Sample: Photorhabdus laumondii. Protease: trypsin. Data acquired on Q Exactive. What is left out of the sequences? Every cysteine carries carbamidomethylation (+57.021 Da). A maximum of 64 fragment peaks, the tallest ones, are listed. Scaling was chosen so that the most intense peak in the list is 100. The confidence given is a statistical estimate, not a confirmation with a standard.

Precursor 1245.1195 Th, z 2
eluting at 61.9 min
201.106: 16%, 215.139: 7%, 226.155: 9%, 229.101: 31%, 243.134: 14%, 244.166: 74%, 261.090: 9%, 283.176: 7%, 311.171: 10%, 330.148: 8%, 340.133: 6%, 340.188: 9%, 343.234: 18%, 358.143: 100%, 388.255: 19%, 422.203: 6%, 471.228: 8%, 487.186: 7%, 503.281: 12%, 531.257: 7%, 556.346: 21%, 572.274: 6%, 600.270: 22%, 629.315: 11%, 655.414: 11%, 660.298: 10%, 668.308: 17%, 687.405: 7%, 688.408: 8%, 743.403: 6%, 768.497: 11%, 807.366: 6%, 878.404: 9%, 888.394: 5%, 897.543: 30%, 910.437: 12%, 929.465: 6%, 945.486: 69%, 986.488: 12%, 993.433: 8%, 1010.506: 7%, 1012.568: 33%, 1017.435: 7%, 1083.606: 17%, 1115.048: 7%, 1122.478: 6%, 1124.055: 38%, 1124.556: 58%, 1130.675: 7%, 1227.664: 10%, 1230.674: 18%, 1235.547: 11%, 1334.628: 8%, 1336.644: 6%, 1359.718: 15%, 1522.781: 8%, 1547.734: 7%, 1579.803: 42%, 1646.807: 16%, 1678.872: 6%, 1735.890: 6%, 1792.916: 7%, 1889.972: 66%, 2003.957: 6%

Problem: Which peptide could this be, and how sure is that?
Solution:
1) IEPMEPGGVGYEFAN(+0.98)EIVGGVVPK	almost certain

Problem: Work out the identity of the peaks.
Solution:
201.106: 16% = internal PM-CO, 215.139: 7% = a2, 226.155: 9% = y2-H2O, 229.101: 31% = internal PM, 243.134: 14% = b2, 244.166: 74% = y2, 261.090: 9% = internal ME, 283.176: 7% = none, 311.171: 10% = internal PGGV, 330.148: 8% = none, 340.133: 6% = internal EPM-H2O, 340.188: 9% = b3, 343.234: 18% = y3, 358.143: 100% = internal EPM, 388.255: 19% = none, 422.203: 6% = none, 471.228: 8% = b4, 487.186: 7% = internal EPME, 503.281: 12% = none, 531.257: 7% = internal PGGVGY, 556.346: 21% = y6, 572.274: 6% = a5, 600.270: 22% = b5, 629.315: 11% = none, 655.414: 11% = y7, 660.298: 10% = none, 668.308: 17% = none, 687.405: 7% = none, 688.408: 8% = none, 743.403: 6% = none, 768.497: 11% = y8, 807.366: 6% = none, 878.404: 9% = none, 888.394: 5% = none, 897.543: 30% = y9, 910.437: 12% = b9, 929.465: 6% = none, 945.486: 69% = y19^2, 986.488: 12% = none, 993.433: 8% = none, 1010.506: 7% = none, 1012.568: 33% = y10, 1017.435: 7% = none, 1083.606: 17% = y11, 1115.048: 7% = y22-H2O^2, 1122.478: 6% = none, 1124.055: 38% = y22^2, 1124.556: 58% = y22^2 M+1, 1130.675: 7% = none, 1227.664: 10% = none, 1230.674: 18% = y12, 1235.547: 11% = none, 1334.628: 8% = none, 1336.644: 6% = none, 1359.718: 15% = y13, 1522.781: 8% = y14, 1547.734: 7% = none, 1579.803: 42% = y15, 1646.807: 16% = none, 1678.872: 6% = y16, 1735.890: 6% = y17, 1792.916: 7% = y18, 1889.972: 66% = y19, 2003.957: 6% = none

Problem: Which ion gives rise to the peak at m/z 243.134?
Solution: m/z: 243.134 | Ion: b2 | Description: the first 2 residues (IE), charge 1+

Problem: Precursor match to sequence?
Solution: Theory gives m/z 1245.1171; the error is then +2.0 ppm.

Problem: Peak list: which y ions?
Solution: y2, y3, y6, y7, y8, y9, y10, y11, y12, y13, y14, y15, y16, y17, y18, y19 and y22.

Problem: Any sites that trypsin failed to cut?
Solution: It has none.